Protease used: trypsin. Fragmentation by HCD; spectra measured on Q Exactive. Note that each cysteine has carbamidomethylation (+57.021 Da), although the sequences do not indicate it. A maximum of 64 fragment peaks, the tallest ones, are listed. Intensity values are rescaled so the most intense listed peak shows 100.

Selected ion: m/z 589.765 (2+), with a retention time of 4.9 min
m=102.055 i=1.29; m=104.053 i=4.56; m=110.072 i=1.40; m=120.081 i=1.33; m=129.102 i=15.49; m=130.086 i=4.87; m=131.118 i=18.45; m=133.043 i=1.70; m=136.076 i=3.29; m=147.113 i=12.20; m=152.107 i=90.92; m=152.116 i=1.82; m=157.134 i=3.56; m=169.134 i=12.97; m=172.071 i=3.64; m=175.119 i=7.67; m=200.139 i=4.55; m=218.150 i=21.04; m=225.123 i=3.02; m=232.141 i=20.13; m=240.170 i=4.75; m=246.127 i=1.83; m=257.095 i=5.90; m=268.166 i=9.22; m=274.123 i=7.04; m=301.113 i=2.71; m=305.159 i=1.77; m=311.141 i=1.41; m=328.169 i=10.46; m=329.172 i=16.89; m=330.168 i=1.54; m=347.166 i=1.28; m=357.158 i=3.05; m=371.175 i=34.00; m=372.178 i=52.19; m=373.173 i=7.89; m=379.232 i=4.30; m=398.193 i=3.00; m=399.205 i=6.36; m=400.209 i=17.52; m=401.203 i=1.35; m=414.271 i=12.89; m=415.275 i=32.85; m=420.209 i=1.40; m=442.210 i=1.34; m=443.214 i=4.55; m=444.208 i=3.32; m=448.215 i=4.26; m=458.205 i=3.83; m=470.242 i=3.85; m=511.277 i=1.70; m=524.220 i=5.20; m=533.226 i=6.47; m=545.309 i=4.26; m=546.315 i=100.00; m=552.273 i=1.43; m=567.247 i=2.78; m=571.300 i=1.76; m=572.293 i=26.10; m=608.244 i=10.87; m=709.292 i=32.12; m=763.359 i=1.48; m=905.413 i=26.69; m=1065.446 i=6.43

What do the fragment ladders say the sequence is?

Taking the precursor at m/z 589.765 with its charge of 2+, we get a neutral mass of 1177.515 Da.

y series, read from the C-terminus, beginning at water plus a proton (19.018):
y1 175.119: +156.101 = R
y2 232.141: +57.022 = G
y3 347.166: +115.025 = D
y4 448.215: +101.049 = T
y5 608.244: +160.029 = C(+57.02)
y6 709.292: +101.048 = T
y? 905.413: +196.121 = maybe P + V; order not shown
y? 1065.446: +160.033 = C(+57.02)
The whole peptide (MH+) lies 113.08 above the last y ion, matching L/I

b ladder from the N-terminus, baseline proton = 1.007:
b2 274.123: +273.116 = maybe C(+57.02) + L/I, or S + W; order not shown
b? 470.242: +196.119 = maybe P + V; order not shown

Together the steps give LC{196.119}TCTDGR, with each open stretch written as its mass. L is written for L/I.

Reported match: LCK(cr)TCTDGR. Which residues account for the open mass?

K(cr) accounts for the 196.119 gap (calc. 196.121).
Calculated mass 1177.522 Da; observed 1177.515 Da.

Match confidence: 90%
Ion assignments: [(133.043, "Imm-C(cam)"), (175.119, "y1"), (232.141, "y2"), (246.127, "a2"), (274.123, "b2"), (347.166, "y3"), (357.158, "b5-H2O(2+)"), (444.208, "y7-H2O(2+)"), (448.215, "y4"), (470.242, "b3"), (524.220, "y8-H2O(2+)"), (533.226, "y8(2+)"), (608.244, "y5"), (709.292, "y6"), (905.413, "y7"), (1065.446, "y8")]